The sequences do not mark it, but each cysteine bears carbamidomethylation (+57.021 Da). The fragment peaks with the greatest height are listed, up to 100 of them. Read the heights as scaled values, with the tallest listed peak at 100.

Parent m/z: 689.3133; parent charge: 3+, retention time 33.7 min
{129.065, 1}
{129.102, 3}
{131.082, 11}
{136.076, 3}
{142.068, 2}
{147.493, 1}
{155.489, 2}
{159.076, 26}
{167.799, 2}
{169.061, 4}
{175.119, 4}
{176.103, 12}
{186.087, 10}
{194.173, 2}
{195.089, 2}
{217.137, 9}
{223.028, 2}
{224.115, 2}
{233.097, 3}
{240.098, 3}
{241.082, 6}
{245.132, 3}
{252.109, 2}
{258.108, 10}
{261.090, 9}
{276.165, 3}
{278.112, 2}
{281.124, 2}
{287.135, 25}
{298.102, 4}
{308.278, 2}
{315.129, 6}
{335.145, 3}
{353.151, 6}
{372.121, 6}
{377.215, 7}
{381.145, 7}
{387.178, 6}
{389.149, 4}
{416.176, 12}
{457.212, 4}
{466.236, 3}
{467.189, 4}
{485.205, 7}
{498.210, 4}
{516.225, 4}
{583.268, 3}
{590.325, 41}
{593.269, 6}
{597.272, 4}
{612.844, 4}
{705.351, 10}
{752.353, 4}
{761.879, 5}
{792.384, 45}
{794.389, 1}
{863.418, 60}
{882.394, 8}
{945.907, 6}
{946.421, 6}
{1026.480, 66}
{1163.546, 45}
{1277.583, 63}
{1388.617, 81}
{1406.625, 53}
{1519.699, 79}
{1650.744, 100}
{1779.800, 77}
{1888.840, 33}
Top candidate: TGQEMIEGGHYASDNVTTR
Confidence: 0.99
PTMs: none
Elemental formula: C84H132N26O33S
Calculated mass: 2064.9171 Da
Mass error: +0.5 ppm
Matched intensity: 84%
Measured neutral mass: 2064.918 Da
Residues the ladder does not order: T1-G2, N15-V16
Peak labels:
y15: 1650.744
y13-18: 1388.617
y14: 1519.699
y16: 1779.800
y9: 1026.480
y12: 1277.583
y8: 863.418
y13: 1406.625
y7: 792.384
y10: 1163.546
y5: 590.325
b2: 159.076
b3: 287.135
b4: 416.176
a2: 131.082
internal QE: 258.108
internal GQ: 186.087
y6: 705.351
internal MI-28: 217.137
internal EM: 261.090
y3: 377.215
y17-17^2+: 945.907
internal GQE: 315.129
b18^2+: 946.421
y1: 175.119
internal QEM: 389.149
internal QE-18: 240.098
imm Y: 136.076
internal MI: 245.132
y2: 276.165
internal EM-28: 233.097
internal GGH: 252.109
internal GH: 195.089

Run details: Digest: trypsin. Instrument: Q Exactive.